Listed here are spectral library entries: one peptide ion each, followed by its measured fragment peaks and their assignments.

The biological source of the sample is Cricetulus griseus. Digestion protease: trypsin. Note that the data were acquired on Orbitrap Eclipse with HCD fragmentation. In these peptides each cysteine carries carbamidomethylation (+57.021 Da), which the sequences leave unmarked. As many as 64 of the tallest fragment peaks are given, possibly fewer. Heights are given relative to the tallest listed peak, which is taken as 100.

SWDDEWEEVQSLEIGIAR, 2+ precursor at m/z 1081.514
159.092 : 21 <immonium W>,
169.096 : 20,
175.119 : 26 <y1>,
201.085 : 20,
203.065 : 26,
215.139 : 18,
216.098 : 21,
218.149 : 17,
220.092 : 24,
228.134 : 25,
246.154 : 20 <y2>,
260.460 : 13,
264.230 : 14,
270.145 : 34,
272.161 : 61,
274.116 : 24 <b2>,
329.181 : 25 <int(QSL)>,
334.174 : 17,
347.192 : 26,
416.260 : 40 <y4>,
432.169 : 28,
448.218 : 18,
516.229 : 14,
529.345 : 17 <y5>,
533.274 : 17,
545.253 : 15,
602.309 : 16,
647.351 : 16,
664.326 : 18,
704.355 : 18,
765.351 : 34,
858.497 : 55 <y8>,
860.424 : 24,
878.435 : 37 <y15-H2O++>,
908.444 : 17,
915.452 : 18,
952.948 : 16,
961.469 : 20,
986.557 : 60 <y9>,
991.503 : 23,
1006.462 : 15,
1009.492 : 23,
1010.466 : 16,
1053.514 : 20,
1063.519 : 20,
1072.535 : 23,
1073.524 : 24,
1085.628 : 41 <y10>,
1120.548 : 20,
1131.508 : 18,
1138.575 : 26,
1138.904 : 16,
1175.573 : 34,
1212.606 : 24,
1214.673 : 51 <y11>,
1236.623 : 60,
1284.614 : 28,
1297.650 : 24,
1326.682 : 24 <y12-NH3>,
1343.713 : 100 <y12>,
1464.701 : 22,
1529.760 : 20,
1530.796 : 41,
1677.771 : 20
Match confidence: 0.90

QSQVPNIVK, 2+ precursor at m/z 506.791
110.071 : 25,
120.081 : 17,
129.102 : 100 <y1-H2O>,
130.086 : 21 <y1-NH3>,
136.075 : 13,
147.112 : 41 <y1>,
175.118 : 12,
183.111 : 6,
197.128 : 10,
212.103 : 10,
214.155 : 22,
216.097 : 8 <b2>,
218.150 : 12,
224.139 : 7,
242.150 : 10,
246.180 : 10 <y2>,
271.181 : 9,
275.207 : 19,
309.119 : 30,
317.219 : 7,
324.130 : 18,
325.186 : 16 <int(QVP)>,
327.129 : 31 <b3-NH3>,
328.695 : 39,
390.238 : 8,
392.703 : 8,
393.204 : 12,
399.199 : 9,
424.258 : 6 <int(VPNI)>,
425.213 : 8 <b4-H2O>,
442.240 : 6,
452.224 : 11,
468.261 : 20,
469.921 : 6,
478.774 : 14,
489.258 : 14,
497.788 : 41 <prec-H2O++>,
498.311 : 46,
503.320 : 9,
517.796 : 15,
547.300 : 8,
557.269 : 7,
565.313 : 11,
570.360 : 66 <y5>,
574.341 : 7,
602.355 : 7,
619.297 : 6,
624.283 : 7,
624.623 : 19,
624.958 : 12,
636.308 : 11 <b6-H2O>,
638.860 : 14,
640.334 : 36,
659.409 : 22,
669.429 : 12 <y6>,
689.381 : 16,
704.381 : 35,
721.418 : 13,
749.392 : 12 <b7-H2O>,
772.494 : 29,
797.495 : 7 <y7>,
859.493 : 10,
956.537 : 33,
963.450 : 8
Match confidence: 0.99

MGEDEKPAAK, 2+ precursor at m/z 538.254
115.087 : 10,
120.080 : 11,
129.102 : 100 <y1-H2O>,
130.086 : 28 <y1-NH3>,
147.112 : 65 <y1>,
159.114 : 10,
173.128 : 30,
175.119 : 28,
187.071 : 14,
189.069 : 24 <b2>,
192.609 : 9,
209.139 : 11,
218.149 : 12 <y2>,
234.145 : 14,
237.134 : 11,
240.101 : 9,
240.135 : 25 <int(PAA)>,
242.151 : 22,
251.148 : 9,
281.053 : 10,
283.050 : 17,
299.064 : 16,
301.058 : 15,
308.174 : 9,
331.197 : 29,
338.182 : 29,
385.255 : 12,
386.240 : 50 <y4>,
407.236 : 9,
408.723 : 9,
413.614 : 8,
417.035 : 21,
424.216 : 10,
428.742 : 12,
433.137 : 12 <b4>,
433.207 : 10,
437.745 : 55,
472.738 : 48 <y9++>,
520.761 : 10,
529.252 : 26 <prec-H2O++>,
529.761 : 14,
544.300 : 14,
638.364 : 24,
641.010 : 8,
643.370 : 12 <y6>,
720.416 : 12,
734.345 : 12,
737.433 : 16,
744.422 : 13,
758.408 : 24 <y7>,
818.468 : 10,
824.432 : 10,
833.407 : 26,
847.478 : 12,
887.446 : 17 <y8>,
890.352 : 11,
929.416 : 9 <b9>,
944.471 : 54 <y9>
Match confidence: 0.99

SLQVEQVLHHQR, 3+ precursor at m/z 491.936
158.081 : 10,
159.076 : 15,
173.092 : 15,
173.128 : 100 <a2>,
173.145 : 9,
175.118 : 10 <y1>,
183.113 : 10 <b2-H2O>,
185.092 : 30,
186.124 : 10,
187.071 : 14,
195.075 : 11,
200.140 : 9,
201.086 : 46,
201.123 : 26 <b2>,
203.102 : 17,
204.134 : 75,
207.113 : 14,
213.087 : 28,
231.099 : 10,
233.164 : 16,
238.118 : 20,
272.124 : 16,
317.218 : 34,
357.176 : 10 <int(QVE)>,
364.150 : 9,
413.167 : 16,
419.228 : 18,
419.559 : 20,
440.235 : 31 <y3>,
450.252 : 10,
450.749 : 13,
467.200 : 9,
480.284 : 30,
484.203 : 17,
485.209 : 20,
506.262 : 9,
523.779 : 26 <y8++>,
551.317 : 59,
552.322 : 59,
573.312 : 39 <y9++>,
577.296 : 29 <y4>,
582.324 : 9,
628.335 : 26 <y10-H2O++>,
628.827 : 44 <y10-NH3++>,
637.342 : 32 <y10++>,
662.344 : 12,
663.351 : 22,
680.364 : 26,
681.367 : 48,
683.307 : 23,
690.378 : 32 <y5>,
721.393 : 14,
722.389 : 17,
725.400 : 12,
729.402 : 10,
734.391 : 10,
749.379 : 14,
751.399 : 21,
752.403 : 72,
789.447 : 9 <y6>,
796.384 : 12,
800.451 : 12,
917.513 : 11 <y7>,
1046.563 : 9
Match confidence: 0.99